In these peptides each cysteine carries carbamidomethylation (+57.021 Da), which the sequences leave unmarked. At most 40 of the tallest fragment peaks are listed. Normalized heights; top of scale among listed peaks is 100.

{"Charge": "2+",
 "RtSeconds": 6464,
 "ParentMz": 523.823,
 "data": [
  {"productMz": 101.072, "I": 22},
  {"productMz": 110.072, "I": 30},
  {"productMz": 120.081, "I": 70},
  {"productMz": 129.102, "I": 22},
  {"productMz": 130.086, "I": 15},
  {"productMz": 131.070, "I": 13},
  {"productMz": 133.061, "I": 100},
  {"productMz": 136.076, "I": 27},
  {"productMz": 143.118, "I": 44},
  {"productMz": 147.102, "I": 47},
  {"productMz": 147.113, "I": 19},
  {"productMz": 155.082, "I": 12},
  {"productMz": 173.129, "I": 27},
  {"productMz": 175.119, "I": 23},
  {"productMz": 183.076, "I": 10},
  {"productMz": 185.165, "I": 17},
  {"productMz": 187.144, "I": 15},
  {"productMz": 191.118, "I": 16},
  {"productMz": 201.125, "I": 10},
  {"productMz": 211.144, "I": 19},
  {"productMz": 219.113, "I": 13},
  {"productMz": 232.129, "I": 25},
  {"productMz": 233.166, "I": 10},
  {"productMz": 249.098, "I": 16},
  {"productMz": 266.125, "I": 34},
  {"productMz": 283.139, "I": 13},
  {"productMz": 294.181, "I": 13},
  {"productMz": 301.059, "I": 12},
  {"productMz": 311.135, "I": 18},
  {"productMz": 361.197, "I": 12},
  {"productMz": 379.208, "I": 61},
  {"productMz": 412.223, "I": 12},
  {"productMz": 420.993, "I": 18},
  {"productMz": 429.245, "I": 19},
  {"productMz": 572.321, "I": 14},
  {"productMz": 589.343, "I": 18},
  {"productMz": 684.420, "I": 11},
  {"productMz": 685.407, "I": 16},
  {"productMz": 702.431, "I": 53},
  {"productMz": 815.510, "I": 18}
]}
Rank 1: QHLPIILVN
Posterior probability: 99%
Competing matches: none
Formula: C49H83N13O12; Calculated mass: 1045.6284 Da; Explained intensity: 47%; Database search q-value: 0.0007; Specificity: one end was not made by the enzyme; Order not shown by the fragments: Q1-H2, P4-I5
Assigned peaks:
- a1, 101.07
- H immonium, 110.07
- y1, 133.06
- internal LP, 211.14
- y2, 232.13
- b2-17, 249.10
- b2, 266.13
- b3-18, 361.20
- b3, 379.21
- b5-17, 572.32
- b5, 589.34
- b6-18, 684.42
- b6-17, 685.41
- b6, 702.43
- b7, 815.51

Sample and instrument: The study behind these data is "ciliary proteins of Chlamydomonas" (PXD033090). The biological source of the sample is Chlamydomonas reinhardtii. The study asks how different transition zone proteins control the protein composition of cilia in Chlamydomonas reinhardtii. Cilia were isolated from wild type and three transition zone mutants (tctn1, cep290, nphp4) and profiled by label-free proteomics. Sample details: strain: 21gr (CC-1690, mt+); genotype: wild type; material: cilia. For digestion, trypsin was used. Instrument: Q Exactive HF (fragmentation by HCD).